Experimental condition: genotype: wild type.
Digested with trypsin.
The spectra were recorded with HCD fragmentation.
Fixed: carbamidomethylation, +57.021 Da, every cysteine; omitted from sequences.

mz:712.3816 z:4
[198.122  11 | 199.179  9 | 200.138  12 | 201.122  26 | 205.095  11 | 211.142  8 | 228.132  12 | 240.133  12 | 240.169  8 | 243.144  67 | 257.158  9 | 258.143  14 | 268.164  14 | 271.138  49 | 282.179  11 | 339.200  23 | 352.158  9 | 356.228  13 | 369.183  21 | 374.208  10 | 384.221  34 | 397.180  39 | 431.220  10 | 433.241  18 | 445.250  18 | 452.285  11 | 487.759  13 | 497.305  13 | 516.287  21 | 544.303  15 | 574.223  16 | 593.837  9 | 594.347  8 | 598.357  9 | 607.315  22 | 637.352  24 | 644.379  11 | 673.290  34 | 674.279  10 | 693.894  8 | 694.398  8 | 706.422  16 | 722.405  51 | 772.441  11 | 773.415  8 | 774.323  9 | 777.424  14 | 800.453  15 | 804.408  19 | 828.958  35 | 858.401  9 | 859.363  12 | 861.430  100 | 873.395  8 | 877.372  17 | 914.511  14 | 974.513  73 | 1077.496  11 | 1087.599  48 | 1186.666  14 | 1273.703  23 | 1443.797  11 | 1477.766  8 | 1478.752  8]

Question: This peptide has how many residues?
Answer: Length: 30 residues.

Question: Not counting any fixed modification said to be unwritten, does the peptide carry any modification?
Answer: Modifications to report: none.

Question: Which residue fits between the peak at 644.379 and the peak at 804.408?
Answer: The residue mass of cysteine (C) with carbamidomethylation is 160.031, which matches the gap of 160.029.

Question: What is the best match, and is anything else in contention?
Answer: VTPGSTCAVFGLGGVGLSVIIGCKAAGAAR
Probability correct: 0.98

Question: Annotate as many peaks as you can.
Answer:
ion	m/z
int. KA	200.138
b2	201.122
int. FG	205.095
int. GLG	228.132
int. GLS-H2O	240.133
int. GLS	258.143
int. GGVG	271.138
y4	374.208
y9(2+)	431.220
y5	445.250
y10(2+)	487.759
y6	516.287
y11(2+)	544.303
int. PGSTCA	574.223
y12(2+)	593.837
y13(2+)	637.352
y7	644.379
y14(2+)	693.894
y14(2+)+i	694.398
y15(2+)	722.405
y17(2+)	800.453
y8	804.408
y18(2+)	828.958
y9	861.430
y10	974.513
b11	1077.496
y11	1087.599
y12	1186.666
y13	1273.703
y15	1443.797

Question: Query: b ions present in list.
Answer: b2 and b11.

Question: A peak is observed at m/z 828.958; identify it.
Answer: The ion at m/z 828.958 is y18(2+), corresponding to the last 18 residues (GGVGLSVIIGCKAAGAAR), charge 2+.

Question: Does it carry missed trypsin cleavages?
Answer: After K24; 1 in total.

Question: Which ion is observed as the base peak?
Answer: The signal at m/z 861.430 corresponds to y9, namely the last 9 residues (GCKAAGAAR), charge 1+.